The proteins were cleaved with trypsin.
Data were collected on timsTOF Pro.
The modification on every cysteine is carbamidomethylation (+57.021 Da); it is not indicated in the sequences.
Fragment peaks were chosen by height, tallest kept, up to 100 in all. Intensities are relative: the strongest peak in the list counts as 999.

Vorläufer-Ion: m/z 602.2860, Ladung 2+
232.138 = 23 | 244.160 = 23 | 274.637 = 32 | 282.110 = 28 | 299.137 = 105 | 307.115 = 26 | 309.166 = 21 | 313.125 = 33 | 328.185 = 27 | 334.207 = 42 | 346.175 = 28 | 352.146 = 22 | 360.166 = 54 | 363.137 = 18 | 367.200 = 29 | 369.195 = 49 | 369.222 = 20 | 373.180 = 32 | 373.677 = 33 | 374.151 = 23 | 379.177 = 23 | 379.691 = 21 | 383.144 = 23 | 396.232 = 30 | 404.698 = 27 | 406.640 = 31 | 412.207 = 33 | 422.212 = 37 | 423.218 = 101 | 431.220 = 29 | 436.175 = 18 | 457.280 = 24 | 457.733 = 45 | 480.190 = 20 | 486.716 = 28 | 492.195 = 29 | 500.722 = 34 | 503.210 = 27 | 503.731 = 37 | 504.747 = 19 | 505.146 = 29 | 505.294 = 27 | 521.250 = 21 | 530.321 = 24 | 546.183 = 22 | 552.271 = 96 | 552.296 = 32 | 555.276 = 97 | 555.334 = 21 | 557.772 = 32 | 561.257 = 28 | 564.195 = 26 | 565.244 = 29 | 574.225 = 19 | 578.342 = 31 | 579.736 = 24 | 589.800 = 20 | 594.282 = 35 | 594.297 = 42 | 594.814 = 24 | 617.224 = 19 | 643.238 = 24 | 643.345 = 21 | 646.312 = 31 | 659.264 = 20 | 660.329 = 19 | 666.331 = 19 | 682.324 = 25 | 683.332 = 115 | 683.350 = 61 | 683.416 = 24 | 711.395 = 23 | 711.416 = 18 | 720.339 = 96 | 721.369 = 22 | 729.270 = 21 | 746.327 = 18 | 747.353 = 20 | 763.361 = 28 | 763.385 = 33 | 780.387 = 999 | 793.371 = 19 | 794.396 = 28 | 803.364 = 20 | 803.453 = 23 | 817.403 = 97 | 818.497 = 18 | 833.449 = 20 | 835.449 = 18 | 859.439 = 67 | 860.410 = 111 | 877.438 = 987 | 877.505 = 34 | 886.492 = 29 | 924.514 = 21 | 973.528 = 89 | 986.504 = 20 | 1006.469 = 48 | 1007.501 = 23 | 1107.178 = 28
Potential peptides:
1) YYPPQWHGR: 99%
Mods: none | Matched intensity: 48% | Cleavages seen: 6 of 8 | Precursor neutral mass: 1202.557 Da | Order not shown by the fragments: G8-R9
Ions assigned:
mz,ion
232.138,y2
299.137,a2
369.195,y3
486.716,b7++
555.276,y4
683.332,y5
763.361,y6-NH3
780.387,y6
860.410,y7-NH3
877.438,y7